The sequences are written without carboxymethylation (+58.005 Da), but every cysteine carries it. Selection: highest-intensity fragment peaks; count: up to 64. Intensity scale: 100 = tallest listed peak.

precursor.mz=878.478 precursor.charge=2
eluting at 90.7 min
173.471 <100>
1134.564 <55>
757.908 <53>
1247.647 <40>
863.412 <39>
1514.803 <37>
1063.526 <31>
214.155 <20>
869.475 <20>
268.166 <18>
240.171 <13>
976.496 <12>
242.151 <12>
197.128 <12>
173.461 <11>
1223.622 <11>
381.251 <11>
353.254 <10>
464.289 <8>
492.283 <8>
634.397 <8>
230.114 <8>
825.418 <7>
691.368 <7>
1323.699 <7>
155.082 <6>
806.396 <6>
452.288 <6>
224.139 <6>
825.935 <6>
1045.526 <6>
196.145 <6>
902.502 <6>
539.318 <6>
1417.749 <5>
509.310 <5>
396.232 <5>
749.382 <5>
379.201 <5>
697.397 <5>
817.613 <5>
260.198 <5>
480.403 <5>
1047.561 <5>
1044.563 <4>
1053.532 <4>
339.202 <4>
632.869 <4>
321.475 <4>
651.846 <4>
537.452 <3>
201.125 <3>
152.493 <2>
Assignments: 260.20 [y2+] | 691.37 [y6+] | 806.40 [y7+] | 863.41 [y8+] | 976.50 [y9+] | 1063.53 [y10+] | 1134.56 [y11+] | 1247.65 [y12+] | 1417.75 [y14+] | 1514.80 [y15+] | 757.91 [y15++] | 242.15 [b2+] | 339.20 [b3+] | 396.23 [b4+] | 509.31 [b5+] | 1045.53 [y10-H2O+] | 749.38 [y15-NH3++] | 224.14 [b2-H2O+] | 379.20 [b4-NH3+] | 492.28 [b5-NH3+] | 214.16 [a2+] | 869.48 [p-H2O++] | 155.08 [internal PG] | 201.13 [internal SI] | 268.17 [internal LPG] | 381.25 [internal LPGI] | 452.29 [internal PGIIA] | 539.32 [internal PGIIAS]
Ranking:
1) QLPGIIASIGDTNSEIK [0.99]
Modified residues: none | Calculated monoisotopic mass: 1754.9414 Da | Share of listed intensity explained: 63% | Backbone bonds with an ion: 11 of 16 | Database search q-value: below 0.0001

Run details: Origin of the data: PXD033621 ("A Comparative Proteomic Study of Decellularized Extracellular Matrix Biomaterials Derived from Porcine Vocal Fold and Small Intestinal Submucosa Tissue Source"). The sample was sourced from Sus scrofa. Recorded for this sample: material: vocal fold; treatment: decellularized. The sample was digested using trypsin. These spectra were measured on Orbitrap Fusion.